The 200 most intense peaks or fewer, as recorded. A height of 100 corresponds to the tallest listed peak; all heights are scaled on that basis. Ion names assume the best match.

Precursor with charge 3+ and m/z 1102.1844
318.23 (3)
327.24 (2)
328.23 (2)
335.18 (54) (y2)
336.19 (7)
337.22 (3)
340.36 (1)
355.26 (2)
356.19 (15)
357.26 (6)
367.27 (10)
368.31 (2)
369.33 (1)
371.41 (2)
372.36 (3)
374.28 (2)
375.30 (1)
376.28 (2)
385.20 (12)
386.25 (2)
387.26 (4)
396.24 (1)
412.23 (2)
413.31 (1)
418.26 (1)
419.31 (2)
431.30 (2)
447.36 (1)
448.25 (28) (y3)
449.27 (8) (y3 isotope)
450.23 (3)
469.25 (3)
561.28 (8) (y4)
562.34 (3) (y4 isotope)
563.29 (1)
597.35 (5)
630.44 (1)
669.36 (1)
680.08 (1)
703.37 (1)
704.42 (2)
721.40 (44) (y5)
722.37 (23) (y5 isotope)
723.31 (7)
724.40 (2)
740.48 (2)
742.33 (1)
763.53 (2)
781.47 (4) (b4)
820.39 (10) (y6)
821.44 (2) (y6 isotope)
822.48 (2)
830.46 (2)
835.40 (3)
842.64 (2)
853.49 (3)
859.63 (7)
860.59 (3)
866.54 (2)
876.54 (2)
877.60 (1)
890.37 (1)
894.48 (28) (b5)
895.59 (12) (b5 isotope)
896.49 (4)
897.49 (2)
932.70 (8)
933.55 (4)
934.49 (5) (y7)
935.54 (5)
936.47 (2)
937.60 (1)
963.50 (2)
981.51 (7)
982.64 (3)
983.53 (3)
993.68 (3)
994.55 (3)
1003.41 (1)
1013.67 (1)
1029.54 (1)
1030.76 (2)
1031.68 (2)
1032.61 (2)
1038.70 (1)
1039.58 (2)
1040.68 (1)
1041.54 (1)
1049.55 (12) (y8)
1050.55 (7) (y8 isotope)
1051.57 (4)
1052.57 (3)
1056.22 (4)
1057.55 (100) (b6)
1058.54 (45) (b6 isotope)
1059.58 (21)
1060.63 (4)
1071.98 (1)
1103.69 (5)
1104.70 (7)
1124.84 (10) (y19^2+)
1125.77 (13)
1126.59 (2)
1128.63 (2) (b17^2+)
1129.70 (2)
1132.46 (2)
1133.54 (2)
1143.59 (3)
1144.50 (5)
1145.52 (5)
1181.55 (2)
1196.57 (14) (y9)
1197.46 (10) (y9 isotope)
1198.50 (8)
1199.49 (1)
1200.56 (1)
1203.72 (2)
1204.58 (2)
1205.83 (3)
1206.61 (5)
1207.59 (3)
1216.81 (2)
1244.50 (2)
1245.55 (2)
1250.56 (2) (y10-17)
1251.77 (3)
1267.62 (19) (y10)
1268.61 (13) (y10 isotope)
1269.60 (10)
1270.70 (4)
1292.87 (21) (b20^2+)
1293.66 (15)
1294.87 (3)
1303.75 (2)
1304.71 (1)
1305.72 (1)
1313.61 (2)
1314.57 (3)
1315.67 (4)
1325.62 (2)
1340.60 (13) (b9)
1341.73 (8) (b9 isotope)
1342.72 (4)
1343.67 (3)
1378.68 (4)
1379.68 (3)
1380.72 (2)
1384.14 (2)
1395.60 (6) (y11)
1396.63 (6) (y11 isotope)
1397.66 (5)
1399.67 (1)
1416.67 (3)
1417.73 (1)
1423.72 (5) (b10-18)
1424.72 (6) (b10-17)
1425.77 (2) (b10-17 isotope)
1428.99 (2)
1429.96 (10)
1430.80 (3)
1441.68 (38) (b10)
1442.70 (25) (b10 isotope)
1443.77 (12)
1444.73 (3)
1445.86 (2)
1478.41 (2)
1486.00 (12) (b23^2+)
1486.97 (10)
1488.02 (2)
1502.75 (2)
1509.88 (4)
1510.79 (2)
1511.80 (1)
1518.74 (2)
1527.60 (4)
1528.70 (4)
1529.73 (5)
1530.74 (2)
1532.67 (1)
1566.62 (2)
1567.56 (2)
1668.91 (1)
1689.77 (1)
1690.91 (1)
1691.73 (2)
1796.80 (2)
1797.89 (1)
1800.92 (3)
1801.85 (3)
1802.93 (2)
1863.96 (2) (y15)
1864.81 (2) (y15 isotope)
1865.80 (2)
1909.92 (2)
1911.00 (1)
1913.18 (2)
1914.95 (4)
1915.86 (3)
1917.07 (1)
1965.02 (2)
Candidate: [iTRAQ8plex]-NM[Oxidation]NTLYPDATPEELQAM[Oxidation]DNVC[Carbamidomethyl]IIC[Carbamidomethyl]R
P(correct): 0.99
Molecular formula: C130[13C]7H222N37[15N]O48S4 | Theoretical neutral mass: 3303.5187 Da | Precursor error: +3.8 ppm | Bonds covered: 15 of 24 | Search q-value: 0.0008 | Neutral mass: 3303.531 Da | Order not fixed by the main ion series: N1-T4, P7-A9, P11-L14, C24-R25

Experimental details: The sample was taken from Rattus rattus. Protein digestion was performed with trypsin. Precursors were fragmented using CID; instrument: LTQ Orbitrap Velos. Expect fragment mass errors of up to 0.5 m/z.